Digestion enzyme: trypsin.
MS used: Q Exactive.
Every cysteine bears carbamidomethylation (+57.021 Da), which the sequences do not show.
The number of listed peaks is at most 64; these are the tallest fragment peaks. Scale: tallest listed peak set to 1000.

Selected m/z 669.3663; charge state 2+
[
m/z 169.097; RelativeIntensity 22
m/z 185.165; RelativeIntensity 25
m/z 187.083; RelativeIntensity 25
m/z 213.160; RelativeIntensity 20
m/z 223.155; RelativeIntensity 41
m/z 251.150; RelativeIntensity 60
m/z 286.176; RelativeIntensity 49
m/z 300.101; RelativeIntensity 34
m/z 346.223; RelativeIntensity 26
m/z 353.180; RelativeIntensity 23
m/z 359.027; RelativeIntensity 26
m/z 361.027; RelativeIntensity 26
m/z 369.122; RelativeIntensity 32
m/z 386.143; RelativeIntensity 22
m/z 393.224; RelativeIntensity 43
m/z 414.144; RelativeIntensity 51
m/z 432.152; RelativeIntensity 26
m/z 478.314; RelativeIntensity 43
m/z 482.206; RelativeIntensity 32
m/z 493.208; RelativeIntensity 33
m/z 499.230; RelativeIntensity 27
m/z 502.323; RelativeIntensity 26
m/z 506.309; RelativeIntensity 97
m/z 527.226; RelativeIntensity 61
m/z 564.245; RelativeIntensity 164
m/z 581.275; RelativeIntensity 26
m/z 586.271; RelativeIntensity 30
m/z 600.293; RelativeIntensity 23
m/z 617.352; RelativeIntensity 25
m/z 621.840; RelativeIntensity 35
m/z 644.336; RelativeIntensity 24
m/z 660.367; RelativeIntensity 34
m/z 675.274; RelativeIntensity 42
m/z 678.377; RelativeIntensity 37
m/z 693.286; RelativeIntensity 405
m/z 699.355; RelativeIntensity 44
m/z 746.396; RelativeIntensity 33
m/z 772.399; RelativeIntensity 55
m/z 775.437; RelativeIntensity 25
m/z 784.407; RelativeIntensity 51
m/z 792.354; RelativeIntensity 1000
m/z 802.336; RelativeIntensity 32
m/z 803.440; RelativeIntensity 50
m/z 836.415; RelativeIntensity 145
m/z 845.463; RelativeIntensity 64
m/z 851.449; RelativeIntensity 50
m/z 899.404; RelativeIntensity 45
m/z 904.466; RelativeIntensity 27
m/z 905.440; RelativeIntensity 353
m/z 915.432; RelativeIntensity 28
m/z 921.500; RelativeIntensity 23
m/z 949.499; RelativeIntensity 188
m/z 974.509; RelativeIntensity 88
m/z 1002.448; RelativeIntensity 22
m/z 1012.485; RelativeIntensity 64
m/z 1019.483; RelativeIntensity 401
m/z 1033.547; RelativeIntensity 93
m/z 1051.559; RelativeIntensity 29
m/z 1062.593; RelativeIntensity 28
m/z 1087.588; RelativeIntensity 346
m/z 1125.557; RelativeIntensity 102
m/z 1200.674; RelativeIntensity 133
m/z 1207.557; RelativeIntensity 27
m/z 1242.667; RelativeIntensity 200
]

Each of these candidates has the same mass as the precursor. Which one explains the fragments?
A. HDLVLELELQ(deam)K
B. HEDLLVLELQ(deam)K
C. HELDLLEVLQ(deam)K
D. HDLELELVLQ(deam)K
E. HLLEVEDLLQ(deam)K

E, which is HLLEVEDLLQ(deam)K. Ion types: b and y; matched: 3 for A, 3 for B, 4 for C, 3 for D and 11 for E.

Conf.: high
Fragment ions:
502.323 y4
617.352 y5
746.396 y6
845.463 y7
974.509 y8
1087.588 y9
1200.674 y10
251.150 b2
836.415 b7
949.499 b8
1062.593 b9
346.223 b3-H2O
223.155 a2
921.500 a8
660.367 precursor-H2O++